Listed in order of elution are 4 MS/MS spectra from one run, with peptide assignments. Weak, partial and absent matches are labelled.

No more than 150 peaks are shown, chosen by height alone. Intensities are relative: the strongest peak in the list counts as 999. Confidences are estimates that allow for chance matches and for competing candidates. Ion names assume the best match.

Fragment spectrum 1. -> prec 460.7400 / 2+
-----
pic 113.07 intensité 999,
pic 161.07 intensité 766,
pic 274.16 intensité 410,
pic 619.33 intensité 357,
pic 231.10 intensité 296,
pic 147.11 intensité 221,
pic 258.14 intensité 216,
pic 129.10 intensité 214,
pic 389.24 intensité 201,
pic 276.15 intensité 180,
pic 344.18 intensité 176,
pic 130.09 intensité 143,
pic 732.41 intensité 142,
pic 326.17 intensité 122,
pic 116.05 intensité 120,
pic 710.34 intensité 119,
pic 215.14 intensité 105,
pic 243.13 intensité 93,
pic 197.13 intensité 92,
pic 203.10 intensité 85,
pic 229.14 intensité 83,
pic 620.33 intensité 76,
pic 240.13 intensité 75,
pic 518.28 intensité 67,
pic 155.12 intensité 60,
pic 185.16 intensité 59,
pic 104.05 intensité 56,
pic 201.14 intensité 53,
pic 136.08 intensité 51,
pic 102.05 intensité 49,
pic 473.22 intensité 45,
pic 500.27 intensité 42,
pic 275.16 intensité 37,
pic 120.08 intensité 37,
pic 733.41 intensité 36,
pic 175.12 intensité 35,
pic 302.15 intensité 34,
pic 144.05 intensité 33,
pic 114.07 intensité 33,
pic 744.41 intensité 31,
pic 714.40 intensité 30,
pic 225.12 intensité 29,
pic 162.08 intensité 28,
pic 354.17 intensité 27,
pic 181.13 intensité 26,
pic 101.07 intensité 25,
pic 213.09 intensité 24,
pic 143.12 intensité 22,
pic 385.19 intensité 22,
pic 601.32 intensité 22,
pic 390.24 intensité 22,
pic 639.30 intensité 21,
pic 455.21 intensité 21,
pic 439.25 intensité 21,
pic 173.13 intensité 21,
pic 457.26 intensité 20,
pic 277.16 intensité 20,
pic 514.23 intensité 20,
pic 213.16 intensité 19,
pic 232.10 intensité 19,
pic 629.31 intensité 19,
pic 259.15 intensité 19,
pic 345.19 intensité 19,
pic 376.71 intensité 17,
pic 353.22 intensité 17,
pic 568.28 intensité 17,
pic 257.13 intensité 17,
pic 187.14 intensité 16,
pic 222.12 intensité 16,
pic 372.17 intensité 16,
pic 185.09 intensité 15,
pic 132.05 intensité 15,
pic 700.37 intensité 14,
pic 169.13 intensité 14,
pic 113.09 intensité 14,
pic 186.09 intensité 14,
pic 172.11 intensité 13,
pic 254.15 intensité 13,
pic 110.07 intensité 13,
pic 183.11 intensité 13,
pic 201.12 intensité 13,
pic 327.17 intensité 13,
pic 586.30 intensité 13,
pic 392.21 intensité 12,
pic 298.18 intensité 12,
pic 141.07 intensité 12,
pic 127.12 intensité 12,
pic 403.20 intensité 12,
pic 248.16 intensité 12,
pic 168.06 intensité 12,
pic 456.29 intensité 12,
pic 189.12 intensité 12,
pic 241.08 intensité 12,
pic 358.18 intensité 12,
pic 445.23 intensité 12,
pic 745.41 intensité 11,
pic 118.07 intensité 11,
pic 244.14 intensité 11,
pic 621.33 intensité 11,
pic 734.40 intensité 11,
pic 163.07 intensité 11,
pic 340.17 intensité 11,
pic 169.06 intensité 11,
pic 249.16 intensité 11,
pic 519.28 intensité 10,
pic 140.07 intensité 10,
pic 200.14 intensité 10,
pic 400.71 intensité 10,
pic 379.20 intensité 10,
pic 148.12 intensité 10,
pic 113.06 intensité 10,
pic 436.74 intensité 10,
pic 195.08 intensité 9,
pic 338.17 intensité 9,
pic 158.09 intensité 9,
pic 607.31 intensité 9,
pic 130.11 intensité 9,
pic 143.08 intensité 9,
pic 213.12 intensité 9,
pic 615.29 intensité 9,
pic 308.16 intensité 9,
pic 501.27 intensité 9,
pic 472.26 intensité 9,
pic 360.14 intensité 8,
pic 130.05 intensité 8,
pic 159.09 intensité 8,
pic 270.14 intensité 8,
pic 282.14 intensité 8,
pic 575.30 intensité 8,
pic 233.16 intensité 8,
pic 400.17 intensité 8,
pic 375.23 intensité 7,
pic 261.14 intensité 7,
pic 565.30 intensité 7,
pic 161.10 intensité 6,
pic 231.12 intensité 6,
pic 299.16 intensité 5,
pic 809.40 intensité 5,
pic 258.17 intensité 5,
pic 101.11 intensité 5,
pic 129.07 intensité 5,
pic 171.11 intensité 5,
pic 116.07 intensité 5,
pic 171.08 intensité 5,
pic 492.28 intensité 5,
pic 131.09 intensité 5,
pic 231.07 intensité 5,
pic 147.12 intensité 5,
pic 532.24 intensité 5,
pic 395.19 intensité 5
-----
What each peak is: y1 +K = 147.11; y2 +E = 276.15; y3 +L = 389.24; y4 +E = 518.28; y5 +T = 619.33; y6 +L = 732.41; b2 +[Carbamidomethyl]-ML = 302.15; b3 +T = 403.20; b4 +E = 532.24; y1-H2O = 129.10; y1-NH3 = 130.09; y2-H2O = 258.14; y4-H2O = 500.27; y5-H2O = 601.32; y6-H2O = 714.40; b3-H2O = 385.19; b4-H2O = 514.23; a1 = 161.07; a2 = 274.16; internal LT-CO = 187.14; internal LT-H2O = 197.13; internal TE-CO = 203.10; internal TE-H2O = 213.09; internal LT = 215.14; internal EL-H2O = 225.12; internal TE = 231.10; internal EL = 243.13; internal LTE-H2O = 326.17; internal LTE = 344.18; internal ELE-H2O = 354.17; internal ELE = 372.17; internal LTEL = 457.26; internal TELE = 473.22; imm K = 101.11; imm E = 102.05; imm M = 104.05; y1-H2O iso1 = 130.11; y1-NH3 iso1 = 131.09; y1 iso1 = 148.12; a1 iso1 = 162.08; internal TE iso1 = 232.10; internal EL iso1 = 244.14; y2-H2O iso1 = 259.15; a2 iso1 = 275.16; y2 iso1 = 277.16; internal LTE-H2O iso1 = 327.17; internal LTE iso1 = 345.19; y3 iso1 = 390.24; y4-H2O iso1 = 501.27; y4 iso1 = 519.28; y5 iso1 = 620.33; y5 iso2 = 621.33; y6 iso1 = 733.41
Proposed sequence: [Carbamidomethyl]-MLTELEK (fairly high, 85%); else M[Carbamidomethyl]LTELEK (very low, 5%)
Organism: Homo sapiens
Observed mass: 919.465 Da

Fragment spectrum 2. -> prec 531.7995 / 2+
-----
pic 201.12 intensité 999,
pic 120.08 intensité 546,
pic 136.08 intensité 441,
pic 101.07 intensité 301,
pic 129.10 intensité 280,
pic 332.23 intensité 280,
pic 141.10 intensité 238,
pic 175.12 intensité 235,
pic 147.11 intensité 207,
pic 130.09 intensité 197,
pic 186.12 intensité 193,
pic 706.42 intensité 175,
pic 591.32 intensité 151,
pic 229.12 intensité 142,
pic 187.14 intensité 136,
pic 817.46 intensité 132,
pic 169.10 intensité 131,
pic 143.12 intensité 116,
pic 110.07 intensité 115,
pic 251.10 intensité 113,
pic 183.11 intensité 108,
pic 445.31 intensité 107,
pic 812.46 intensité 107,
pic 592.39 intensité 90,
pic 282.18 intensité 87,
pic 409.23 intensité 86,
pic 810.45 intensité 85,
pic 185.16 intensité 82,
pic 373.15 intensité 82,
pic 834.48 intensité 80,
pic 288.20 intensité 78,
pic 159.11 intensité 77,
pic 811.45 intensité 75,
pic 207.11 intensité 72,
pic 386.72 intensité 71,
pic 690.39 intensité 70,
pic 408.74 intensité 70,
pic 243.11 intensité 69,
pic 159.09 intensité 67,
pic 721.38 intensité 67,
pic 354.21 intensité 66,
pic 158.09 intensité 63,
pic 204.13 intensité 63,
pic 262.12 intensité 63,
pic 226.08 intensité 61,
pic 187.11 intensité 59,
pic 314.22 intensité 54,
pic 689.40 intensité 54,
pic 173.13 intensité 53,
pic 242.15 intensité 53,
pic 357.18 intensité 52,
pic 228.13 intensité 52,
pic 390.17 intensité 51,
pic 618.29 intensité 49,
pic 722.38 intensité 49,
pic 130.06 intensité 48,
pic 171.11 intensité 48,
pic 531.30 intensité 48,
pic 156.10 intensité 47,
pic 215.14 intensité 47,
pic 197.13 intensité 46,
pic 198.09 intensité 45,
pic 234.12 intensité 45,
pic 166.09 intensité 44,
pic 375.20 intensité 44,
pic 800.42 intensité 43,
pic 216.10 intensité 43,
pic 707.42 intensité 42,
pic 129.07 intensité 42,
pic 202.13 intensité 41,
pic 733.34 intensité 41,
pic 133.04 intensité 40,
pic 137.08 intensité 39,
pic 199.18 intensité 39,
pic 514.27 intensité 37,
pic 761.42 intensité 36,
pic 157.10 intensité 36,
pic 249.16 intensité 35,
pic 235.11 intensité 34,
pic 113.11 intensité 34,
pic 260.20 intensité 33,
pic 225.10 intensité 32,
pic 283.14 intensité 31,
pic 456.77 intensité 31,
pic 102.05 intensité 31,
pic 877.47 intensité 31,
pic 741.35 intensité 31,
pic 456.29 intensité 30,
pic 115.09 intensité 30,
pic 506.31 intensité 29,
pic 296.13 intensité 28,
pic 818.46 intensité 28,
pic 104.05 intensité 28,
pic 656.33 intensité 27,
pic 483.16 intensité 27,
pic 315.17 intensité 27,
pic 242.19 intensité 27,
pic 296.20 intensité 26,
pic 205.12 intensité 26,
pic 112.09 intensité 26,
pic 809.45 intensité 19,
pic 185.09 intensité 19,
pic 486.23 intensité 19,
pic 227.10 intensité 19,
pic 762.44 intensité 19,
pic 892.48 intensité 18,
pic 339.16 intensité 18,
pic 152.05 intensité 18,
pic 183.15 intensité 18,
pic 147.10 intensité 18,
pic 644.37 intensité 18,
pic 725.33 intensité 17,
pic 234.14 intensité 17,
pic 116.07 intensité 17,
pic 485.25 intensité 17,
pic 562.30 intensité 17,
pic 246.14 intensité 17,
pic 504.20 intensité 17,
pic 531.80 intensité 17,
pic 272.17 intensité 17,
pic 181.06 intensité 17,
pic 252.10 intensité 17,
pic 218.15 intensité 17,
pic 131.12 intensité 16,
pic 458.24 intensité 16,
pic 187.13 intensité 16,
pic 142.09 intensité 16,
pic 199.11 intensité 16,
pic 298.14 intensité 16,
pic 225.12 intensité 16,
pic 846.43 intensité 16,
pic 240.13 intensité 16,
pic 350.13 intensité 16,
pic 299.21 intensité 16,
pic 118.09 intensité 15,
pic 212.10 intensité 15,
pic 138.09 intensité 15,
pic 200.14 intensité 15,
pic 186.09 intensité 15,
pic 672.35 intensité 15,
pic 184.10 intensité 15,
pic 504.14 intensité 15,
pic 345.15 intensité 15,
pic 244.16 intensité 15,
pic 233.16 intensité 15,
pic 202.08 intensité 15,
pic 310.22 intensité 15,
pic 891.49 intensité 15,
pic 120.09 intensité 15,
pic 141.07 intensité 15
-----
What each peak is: y1 +K = 147.11; y2 +K[Carbamidomethyl] = 332.23; y3 +L = 445.31; y5 +NF = 706.42; y6 +Q = 834.48; b2 +DL = 229.12; b3 +Q = 357.18; y1-H2O = 129.10; y1-NH3 = 130.09; y2-H2O = 314.22; y5-NH3 = 689.40; y6-NH3 = 817.46; y6-NH3 2+ = 409.23; b3-H2O = 339.16; a2 = 201.12; precursor 2+ = 531.80; internal NFL = 375.20; internal QNF = 390.17; imm Q = 101.07; imm F = 120.08; a2 iso1 = 202.13; y5 iso1 = 707.42; y6-NH3 iso1 = 818.46
Proposed sequence: DLQNFLK[Carbamidomethyl]K (medium, 75%); else something unlisted (very low, 25%)
Observed mass: 1061.584 Da

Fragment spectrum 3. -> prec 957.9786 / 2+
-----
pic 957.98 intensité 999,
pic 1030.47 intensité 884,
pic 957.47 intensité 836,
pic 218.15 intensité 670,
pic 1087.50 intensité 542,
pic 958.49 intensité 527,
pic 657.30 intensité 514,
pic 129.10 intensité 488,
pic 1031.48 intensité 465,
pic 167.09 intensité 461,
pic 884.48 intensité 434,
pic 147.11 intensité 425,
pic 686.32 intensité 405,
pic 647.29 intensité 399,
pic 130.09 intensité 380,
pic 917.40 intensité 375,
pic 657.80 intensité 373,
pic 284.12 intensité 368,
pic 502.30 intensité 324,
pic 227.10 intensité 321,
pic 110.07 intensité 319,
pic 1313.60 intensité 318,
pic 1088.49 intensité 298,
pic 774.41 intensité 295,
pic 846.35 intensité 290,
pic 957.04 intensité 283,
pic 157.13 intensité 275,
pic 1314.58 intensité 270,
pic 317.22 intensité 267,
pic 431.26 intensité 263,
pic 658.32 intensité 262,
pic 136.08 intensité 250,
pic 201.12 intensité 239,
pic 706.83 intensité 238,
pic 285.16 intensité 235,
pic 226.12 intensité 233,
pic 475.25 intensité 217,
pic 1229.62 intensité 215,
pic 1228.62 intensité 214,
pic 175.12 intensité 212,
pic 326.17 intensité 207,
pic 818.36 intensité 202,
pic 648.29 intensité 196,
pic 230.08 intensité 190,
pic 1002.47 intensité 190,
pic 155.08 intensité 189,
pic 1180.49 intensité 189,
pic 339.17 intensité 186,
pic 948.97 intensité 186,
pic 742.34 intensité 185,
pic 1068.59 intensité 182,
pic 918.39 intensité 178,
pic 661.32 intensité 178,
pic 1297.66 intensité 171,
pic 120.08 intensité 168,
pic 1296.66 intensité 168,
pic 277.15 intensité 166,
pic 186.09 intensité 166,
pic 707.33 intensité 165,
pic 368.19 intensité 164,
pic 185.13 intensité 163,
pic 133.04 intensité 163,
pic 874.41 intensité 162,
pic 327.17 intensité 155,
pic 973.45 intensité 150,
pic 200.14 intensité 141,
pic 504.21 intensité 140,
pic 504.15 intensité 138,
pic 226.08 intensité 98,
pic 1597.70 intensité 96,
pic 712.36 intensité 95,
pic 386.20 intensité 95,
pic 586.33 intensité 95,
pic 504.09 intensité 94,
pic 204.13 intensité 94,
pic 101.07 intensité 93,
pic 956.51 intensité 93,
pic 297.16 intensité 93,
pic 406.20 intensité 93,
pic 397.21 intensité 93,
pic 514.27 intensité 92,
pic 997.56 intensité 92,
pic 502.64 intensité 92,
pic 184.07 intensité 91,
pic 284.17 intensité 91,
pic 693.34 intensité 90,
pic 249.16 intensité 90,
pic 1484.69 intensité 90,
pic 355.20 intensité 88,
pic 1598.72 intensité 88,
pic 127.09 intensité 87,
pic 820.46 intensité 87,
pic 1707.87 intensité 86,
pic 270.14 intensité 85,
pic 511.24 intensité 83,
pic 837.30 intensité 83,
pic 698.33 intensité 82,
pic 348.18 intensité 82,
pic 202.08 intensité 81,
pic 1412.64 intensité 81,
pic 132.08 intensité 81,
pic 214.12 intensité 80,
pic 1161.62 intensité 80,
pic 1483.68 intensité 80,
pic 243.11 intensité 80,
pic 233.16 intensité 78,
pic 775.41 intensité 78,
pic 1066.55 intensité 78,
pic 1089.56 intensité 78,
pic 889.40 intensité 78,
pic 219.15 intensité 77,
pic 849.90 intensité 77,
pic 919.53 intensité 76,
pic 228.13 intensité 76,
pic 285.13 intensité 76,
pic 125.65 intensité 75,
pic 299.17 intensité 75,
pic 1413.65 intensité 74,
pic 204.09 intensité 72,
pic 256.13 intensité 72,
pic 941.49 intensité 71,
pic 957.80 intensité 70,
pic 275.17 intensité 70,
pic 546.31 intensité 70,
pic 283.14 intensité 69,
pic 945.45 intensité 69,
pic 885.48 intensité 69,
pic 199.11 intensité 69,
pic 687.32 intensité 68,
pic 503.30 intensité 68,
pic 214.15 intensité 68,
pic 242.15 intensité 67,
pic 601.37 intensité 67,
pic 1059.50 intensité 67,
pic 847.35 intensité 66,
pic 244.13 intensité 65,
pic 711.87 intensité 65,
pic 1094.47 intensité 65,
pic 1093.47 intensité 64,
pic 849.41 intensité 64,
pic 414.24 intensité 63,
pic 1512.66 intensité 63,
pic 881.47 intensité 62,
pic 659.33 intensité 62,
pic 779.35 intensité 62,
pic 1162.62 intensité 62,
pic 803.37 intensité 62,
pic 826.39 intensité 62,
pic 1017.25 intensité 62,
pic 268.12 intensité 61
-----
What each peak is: none
Proposed sequence: no confident match
Observed mass: 1913.943 Da

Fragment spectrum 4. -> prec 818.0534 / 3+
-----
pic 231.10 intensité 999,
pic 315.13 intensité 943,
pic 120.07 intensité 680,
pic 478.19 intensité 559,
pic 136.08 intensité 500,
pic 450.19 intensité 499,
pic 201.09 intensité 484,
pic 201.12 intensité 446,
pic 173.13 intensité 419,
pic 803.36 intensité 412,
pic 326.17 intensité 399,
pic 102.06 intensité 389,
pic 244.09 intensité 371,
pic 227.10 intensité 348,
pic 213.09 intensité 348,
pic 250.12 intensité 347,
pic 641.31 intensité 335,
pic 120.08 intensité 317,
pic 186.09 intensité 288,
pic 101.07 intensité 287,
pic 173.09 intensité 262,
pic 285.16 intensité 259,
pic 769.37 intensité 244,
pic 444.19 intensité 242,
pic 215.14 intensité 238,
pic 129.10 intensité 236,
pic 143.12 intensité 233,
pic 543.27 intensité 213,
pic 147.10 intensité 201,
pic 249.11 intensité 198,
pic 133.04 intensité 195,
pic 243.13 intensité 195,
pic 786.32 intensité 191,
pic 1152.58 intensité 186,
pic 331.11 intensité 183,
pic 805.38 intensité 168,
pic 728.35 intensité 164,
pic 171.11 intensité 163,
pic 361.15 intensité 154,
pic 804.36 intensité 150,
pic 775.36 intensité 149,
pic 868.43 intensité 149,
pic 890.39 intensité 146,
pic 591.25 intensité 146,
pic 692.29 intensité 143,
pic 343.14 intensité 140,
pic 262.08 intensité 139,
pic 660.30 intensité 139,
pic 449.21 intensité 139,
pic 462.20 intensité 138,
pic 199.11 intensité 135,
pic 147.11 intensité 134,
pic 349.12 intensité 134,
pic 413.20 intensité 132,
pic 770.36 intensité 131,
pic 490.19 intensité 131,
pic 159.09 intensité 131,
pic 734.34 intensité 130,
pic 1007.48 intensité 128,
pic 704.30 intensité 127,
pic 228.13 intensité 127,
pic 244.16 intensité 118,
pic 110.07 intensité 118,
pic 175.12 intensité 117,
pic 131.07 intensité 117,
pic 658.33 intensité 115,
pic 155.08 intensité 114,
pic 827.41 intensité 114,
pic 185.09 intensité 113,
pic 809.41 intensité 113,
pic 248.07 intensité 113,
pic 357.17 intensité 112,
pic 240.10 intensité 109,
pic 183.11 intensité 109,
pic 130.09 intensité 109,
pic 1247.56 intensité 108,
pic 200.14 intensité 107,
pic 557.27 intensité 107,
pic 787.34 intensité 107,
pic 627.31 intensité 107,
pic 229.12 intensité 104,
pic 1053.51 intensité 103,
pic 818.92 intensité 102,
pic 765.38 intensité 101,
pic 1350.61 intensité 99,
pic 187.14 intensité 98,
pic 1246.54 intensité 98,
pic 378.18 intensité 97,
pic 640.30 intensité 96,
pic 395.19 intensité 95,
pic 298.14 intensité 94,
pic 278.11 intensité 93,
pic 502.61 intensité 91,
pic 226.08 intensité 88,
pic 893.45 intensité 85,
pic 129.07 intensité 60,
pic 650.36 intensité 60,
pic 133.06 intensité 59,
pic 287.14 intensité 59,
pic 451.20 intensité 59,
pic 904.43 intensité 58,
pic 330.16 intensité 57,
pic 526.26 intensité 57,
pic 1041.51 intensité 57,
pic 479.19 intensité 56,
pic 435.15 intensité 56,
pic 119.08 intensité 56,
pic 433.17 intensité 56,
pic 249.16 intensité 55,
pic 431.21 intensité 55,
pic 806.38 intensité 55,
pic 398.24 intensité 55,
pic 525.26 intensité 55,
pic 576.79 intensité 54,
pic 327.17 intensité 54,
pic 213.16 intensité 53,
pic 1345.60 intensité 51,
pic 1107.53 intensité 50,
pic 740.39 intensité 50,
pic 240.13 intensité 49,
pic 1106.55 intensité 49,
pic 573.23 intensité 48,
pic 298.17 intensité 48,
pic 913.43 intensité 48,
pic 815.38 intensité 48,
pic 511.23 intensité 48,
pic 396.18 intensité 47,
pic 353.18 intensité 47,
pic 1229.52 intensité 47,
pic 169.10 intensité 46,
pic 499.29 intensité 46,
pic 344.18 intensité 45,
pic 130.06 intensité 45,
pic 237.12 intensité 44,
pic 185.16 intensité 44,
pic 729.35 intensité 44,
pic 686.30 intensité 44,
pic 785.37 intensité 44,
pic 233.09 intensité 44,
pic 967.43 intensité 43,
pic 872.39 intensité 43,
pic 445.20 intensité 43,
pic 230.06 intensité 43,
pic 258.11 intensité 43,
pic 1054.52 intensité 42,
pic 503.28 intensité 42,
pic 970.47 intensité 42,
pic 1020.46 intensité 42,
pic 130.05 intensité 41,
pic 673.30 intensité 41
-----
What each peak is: y1 +T = 120.07; y2 +E = 249.11; y10 = 1107.53; b2 +AE = 201.09; b3 +N = 315.13; b4 +Y = 478.19; b6 +PE = 704.30; b7 +V = 803.36; b8 +S = 890.39; b11 +IDQ = 1246.54; y1-H2O = 102.06; y2-H2O = 231.10; y3-H2O = 344.18; y4-H2O = 431.21; y5-H2O = 591.25; y6-H2O = 692.29; y7-H2O = 805.38; y8-H2O = 904.43; b7-NH3 = 786.32; b8-H2O = 872.39; b11-NH3 = 1229.52; a2 = 173.09; a3 = 287.14; a4 = 450.19; a7 = 775.36; internal QVG = 285.16; internal PEV = 326.17; internal SLE = 330.16; internal TC[Carbamidomethyl]S-H2O = 331.11; internal C[Carbamidomethyl]SL-H2O = 343.14; internal TC[Carbamidomethyl]S = 349.12; internal C[Carbamidomethyl]SL = 361.15; internal GQVL = 398.24; internal PEVS = 413.20; internal LTC[Carbamidomethyl]S = 462.20; internal C[Carbamidomethyl]SLE = 490.19; internal PEVSID = 641.31; imm Q = 101.07; imm C(cam) = 133.04; imm Y = 136.08; a4 iso1 = 451.20; b4 iso1 = 479.19; b7 iso1 = 804.36; y7-H2O iso1 = 806.38
Proposed sequence: AENYPEVSIDQVGQVLTC[Carbamidomethyl]SLET (fairly high, 90%)
Organism: Homo sapiens
Observed mass: 2451.138 Da

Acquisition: The study's record names Mycobacterium tuberculosis and Homo sapiens. Proteomic survey of sputum and blood plasma from people with active tuberculosis, latent tuberculosis and healthy individuals, aiming to find biomarkers that distinguish infection outcomes. Proteins digested by filter-aided sample preparation (FASP) with trypsin; shotgun LC-MS/MS on an Ultimate 3000 nano-LC coupled to a Q Exactive mass spectrometer, data-dependent acquisition. The sample: extract: FASP tryptic digest. Cleavage enzyme: trypsin. Instrument = Q Exactive; fragmentation = HCD.